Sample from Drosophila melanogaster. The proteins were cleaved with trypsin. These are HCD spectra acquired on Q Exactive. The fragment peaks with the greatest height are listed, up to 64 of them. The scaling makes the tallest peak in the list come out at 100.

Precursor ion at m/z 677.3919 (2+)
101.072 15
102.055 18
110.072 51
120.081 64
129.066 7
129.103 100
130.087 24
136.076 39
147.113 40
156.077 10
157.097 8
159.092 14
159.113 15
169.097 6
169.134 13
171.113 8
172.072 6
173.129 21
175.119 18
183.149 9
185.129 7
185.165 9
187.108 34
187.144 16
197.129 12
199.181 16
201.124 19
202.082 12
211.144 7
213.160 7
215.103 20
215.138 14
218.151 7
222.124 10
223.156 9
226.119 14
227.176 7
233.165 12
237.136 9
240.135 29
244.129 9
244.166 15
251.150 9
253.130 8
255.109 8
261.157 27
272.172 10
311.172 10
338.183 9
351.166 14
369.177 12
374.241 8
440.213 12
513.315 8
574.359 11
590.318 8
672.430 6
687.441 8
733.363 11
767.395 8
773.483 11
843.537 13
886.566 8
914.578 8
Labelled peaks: {"147.113": "y1 +K", "261.157": "y2 +N", "374.241": "y3 +L", "574.359": "y5 +SL", "687.441": "y6 +I", "843.537": "y8 +GV", "914.578": "y9 +A", "240.135": "b2 +(-17.03)-QK", "369.177": "b3 +E", "440.213": "b4 +A", "129.103": "y1-H2O", "130.087": "y1-NH3", "244.129": "y2-NH3", "222.124": "b2-H2O", "351.166": "b3-H2O", "101.072": "imm Q", "102.055": "imm E"}
Match: (-17.03)-QKEAAGVISLLNK (99%)
Chemical formula: C60H104N16O19 | Calculated mass: 1352.7664 Da | Precursor mass error: +2.1 ppm | Cleavages seen: 9 of 12 | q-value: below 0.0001 | Species: Drosophila melanogaster | Observed mass: 1352.769 Da | Stretches of unproven order: Q1-K2, G6-V7, S9-L10